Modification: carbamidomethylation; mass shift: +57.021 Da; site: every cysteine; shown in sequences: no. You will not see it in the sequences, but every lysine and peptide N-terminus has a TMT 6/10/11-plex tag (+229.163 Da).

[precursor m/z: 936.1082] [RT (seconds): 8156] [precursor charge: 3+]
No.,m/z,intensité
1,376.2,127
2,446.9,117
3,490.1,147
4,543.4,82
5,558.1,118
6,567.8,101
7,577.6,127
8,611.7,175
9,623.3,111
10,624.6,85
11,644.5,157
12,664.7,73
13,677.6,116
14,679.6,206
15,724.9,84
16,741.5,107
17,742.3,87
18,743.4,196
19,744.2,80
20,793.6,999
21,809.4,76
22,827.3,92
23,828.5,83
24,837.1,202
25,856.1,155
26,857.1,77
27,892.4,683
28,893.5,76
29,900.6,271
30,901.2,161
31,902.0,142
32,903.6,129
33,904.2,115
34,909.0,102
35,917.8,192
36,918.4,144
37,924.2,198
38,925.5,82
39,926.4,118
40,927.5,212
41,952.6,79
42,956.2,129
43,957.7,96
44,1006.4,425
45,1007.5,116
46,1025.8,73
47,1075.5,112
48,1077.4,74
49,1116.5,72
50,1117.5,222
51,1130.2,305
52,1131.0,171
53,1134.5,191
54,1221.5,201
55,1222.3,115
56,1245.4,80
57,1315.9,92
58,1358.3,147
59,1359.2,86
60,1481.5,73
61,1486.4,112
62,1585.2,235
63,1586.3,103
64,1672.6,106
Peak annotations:
y1 +K 376.2
y2 +N 490.1
y6 892.4
y8 +AN 1077.4
y9 +G 1134.5
y9 2+ 567.8
y10 +S 1221.5
y10 2+ 611.7
y12 2+ +QV 724.9
y15 2+ +CEL 926.4
b5 809.4
b6 +F 956.2
b8 +CE 1245.4
b9 +L 1358.3
b10 +Q 1486.4
b11 2+ +V 793.6
b12 +S 1672.6
b14 2+ +GA 900.6
b15 2+ +N 957.7
y9-NH3 1117.5
y7 or b16 2+ 1006.4
y6 iso1 893.5
y10 iso1 1222.3
b9 iso1 1359.2
Peptide: DEGDYFCELQVSGANPMSSNK
Estimated confidence: secure
Alternatives: -
Mods: only the fixed ones; Calculated monoisotopic mass: 2805.2991 Da; Precursor mass error: +1.3 ppm; Bonds covered: 12 of 20; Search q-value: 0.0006; Protein's organism: Mus musculus

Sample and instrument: Species in the dataset: Homo sapiens and Mus musculus. The sample: material: hippocampus; tmt channels: Ubqln2 knockout and wild type littermates mixed; method: TMT10-plex SPS-MS3, Orbitrap Fusion; fraction: 11. The peptides result from digestion with trypsin. Fragmentation used: CID. The fragment scans are low resolution (about ±0.5 m/z).